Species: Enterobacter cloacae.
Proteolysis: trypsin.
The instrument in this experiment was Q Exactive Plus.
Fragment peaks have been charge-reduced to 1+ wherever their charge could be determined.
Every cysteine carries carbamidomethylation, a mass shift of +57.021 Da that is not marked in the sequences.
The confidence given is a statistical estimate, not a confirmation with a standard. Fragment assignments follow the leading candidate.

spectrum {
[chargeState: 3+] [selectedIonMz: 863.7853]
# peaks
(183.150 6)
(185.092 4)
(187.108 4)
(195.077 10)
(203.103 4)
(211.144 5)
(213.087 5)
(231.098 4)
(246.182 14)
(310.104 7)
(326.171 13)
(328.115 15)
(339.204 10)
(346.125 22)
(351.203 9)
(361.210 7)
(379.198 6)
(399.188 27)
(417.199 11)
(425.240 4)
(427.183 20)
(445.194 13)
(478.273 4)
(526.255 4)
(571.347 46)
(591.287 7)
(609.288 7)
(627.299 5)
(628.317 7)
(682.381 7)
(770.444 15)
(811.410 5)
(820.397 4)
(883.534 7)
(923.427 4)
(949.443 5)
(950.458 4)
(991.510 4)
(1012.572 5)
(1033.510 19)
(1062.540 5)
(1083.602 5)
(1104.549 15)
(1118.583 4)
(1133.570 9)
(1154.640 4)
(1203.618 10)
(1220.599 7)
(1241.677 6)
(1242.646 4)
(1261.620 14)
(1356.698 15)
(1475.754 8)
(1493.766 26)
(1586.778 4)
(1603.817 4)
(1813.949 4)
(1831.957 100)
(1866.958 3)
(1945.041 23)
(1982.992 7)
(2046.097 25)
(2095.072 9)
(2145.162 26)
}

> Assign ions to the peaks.
1831.957 is y17; 571.347 is y5; 1493.766 is y14; 2145.162 is y20; 2046.097 is y19; 1945.041 is y18; 346.125 is b3; 427.183 is b4-H2O; 328.115 is b3-H2O; 1356.698 is y13; 770.444 is y7; 246.182 is y2; 326.171 is internal PLD; 445.194 is b4; 417.199 is a4; 339.204 is internal PIQ; 1475.754 is y14-H2O; 883.534 is y8; 682.381 is y6-NH3; 361.210 is y3; 591.287 is internal PIQHD; 183.150 is internal LP-CO; 1241.677 is y12; 1083.602 is y10; 1012.572 is y9; 213.087 is b2-H2O; 627.299 is b6-H2O; 211.144 is internal LP; 811.410 is y15++; 1603.817 is y15-H2O; 526.255 is b5-H2O; 425.240 is internal PLDV; 203.103 is a2; 231.098 is b2; 1813.949 is y17-H2O; 1154.640 is y11

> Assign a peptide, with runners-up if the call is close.
ETDVVTLPIQHDSAAELAQPLDVK 0.99

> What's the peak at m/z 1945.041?
It is y18 at m/z 1945.041: the last 18 residues (LPIQHDSAAELAQPLDVK), charge 1+.

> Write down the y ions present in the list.
y2, y3, y5, y7, y8, y9, y10, y11, y12, y13, y14, y15, y17, y18, y19 and y20.

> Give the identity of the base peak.
The peak at m/z 1831.957 belongs to y17, i.e. the last 17 residues (PIQHDSAAELAQPLDVK), charge 1+.